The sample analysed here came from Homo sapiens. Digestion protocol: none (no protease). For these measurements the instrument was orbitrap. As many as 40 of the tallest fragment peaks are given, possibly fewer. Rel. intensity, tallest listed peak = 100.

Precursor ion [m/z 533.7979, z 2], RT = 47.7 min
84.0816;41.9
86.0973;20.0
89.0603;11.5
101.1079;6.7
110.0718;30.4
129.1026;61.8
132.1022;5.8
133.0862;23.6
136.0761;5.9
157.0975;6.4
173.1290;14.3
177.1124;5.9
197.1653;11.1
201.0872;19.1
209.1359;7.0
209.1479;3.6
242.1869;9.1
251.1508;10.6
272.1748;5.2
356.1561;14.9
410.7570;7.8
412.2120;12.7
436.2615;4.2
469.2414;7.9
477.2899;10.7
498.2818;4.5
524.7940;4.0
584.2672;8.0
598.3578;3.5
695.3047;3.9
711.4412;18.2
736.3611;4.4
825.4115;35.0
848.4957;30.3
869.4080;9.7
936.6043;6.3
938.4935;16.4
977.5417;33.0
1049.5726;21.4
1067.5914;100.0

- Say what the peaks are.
  356.1561 → y3
469.2414 → y4
584.2672 → y5
825.4115 → y7
938.4935 → y8
242.1869 → b2
598.3578 → b5
711.4412 → b6
848.4957 → b7
977.5417 → b8
201.0872 → y2-H2O
695.3047 → y6-NH3
101.1079 → a1
524.7940 → parent-H2O++
84.0816 → immonium K-NH3
86.0973 → immonium L/I
110.0718 → immonium H

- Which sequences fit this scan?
  KLLQDLHEA (98%)

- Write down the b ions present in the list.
  b2, b5, b6, b7 and b8.

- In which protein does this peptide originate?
  Bromodomain-containing protein 9 (BRD9, Q9H8M2), residues 529 to 537.

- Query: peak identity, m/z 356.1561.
  The signal at m/z 356.1561 is annotated y3: the last 3 residues (HEA), charge 1+.

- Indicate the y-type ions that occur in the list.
  y3, y4, y5, y7 and y8.